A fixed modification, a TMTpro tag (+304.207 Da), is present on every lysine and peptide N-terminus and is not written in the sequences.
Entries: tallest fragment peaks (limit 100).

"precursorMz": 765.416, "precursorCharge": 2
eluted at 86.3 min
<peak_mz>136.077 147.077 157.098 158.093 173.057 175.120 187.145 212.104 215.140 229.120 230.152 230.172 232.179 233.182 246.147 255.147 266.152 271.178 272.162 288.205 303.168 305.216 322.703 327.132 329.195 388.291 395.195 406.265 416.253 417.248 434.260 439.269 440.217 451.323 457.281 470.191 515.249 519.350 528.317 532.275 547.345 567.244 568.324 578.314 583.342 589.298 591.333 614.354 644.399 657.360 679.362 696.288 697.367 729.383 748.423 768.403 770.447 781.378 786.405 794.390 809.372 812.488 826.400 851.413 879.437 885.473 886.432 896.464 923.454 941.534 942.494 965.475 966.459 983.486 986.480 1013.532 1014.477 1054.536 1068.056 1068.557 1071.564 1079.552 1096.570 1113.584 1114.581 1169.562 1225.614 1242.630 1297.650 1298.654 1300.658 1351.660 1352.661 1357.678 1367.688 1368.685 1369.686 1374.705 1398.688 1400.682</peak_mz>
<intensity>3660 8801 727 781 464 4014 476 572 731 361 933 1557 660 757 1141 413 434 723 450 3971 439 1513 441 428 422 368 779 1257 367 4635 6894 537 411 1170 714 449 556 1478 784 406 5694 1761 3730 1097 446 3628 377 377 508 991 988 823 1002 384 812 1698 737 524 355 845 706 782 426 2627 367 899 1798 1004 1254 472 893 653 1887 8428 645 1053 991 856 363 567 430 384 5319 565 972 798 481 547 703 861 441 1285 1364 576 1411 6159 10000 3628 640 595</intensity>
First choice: ELPPAEGDELR, near certain
Modifications: only the fixed ones
Molecular formula: C60[13C]7H109N15[15N]2O23
Intensity explained: 41%
Backbone bonds with an ion: 10 of 10
Protein: GRB10-interacting GYF protein 1 (Gigyf1, Q99MR1)
Taxon: Mus musculus
Fragment annotation: 175.12 (y1+), 288.21 (y2+), 417.25 (y3+), 532.28 (y4+), 589.30 (y5+), 395.20 (y7++), 886.43 (y8+), 983.49 (y9+), 1096.57 (y10+), 434.26 (b1+), 547.35 (b2+), 644.40 (b3+), 812.49 (b5+), 941.53 (b6+), 1113.58 (b8+), 1242.63 (b9+), 158.09 (y1-NH3+), 271.18 (y2-NH3+), 515.25 (y4-NH3+), 965.48 (y9-H2O+), 966.46 (y9-NH3+), 1079.55 (y10-NH3+), 406.27 (a1+), 519.35 (a2+), 266.15 (int. PPA), 470.19 (int. PAEGD), 567.24 (int. PPAEGD), 305.22 (cleaved tag)

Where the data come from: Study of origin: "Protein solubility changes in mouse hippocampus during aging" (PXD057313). The sample was obtained from Mus musculus. Experimental condition: run type: fraction series; material: hippocampus; fraction: 10. Proteins were cut into peptides with trypsin. Acquisition details: instrument Orbitrap Exploris 480, fragmentation HCD.